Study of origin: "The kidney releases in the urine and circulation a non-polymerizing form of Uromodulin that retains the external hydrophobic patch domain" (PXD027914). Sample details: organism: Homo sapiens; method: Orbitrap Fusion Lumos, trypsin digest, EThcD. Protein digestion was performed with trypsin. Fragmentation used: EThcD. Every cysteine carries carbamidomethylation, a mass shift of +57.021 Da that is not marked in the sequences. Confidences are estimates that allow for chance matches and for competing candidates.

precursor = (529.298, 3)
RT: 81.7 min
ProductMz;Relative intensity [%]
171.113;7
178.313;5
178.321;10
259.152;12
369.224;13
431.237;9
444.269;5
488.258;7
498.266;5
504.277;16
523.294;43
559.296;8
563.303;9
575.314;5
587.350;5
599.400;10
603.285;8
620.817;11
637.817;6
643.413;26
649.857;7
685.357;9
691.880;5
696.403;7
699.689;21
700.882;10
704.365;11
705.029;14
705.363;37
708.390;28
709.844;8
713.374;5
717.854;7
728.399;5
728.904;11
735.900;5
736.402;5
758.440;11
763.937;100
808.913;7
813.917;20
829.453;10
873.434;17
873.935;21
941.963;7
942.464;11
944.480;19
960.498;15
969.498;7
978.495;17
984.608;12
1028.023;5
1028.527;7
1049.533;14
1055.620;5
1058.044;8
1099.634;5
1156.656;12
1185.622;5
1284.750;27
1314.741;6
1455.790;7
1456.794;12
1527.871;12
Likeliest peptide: VATIQIDLLDGKDGK
Confidence: 0.50
Other candidates: VATLQIDLLDGKDGK - 0.50
The I/L forms fit the peaks equally well.
Precursor neutral mass: 1584.872 Da
Ions assigned (first sequence):
y5: 504.277
y9: 960.498
y13++: 708.390
z4: 431.237
z5: 488.258
z6: 603.285
z8: 829.453
z9: 944.480
z11: 1185.622
z12++: 649.857
z14++: 735.900
b2: 171.113
b13++: 691.880
c6: 643.413
c7: 758.440
c9: 984.608
c10: 1099.634
c11: 1156.656
c12: 1284.750
c14: 1456.794
c14++: 728.904
c14-H: 1455.790
parent-H2O+++: 523.294
z14++ isotope: 736.402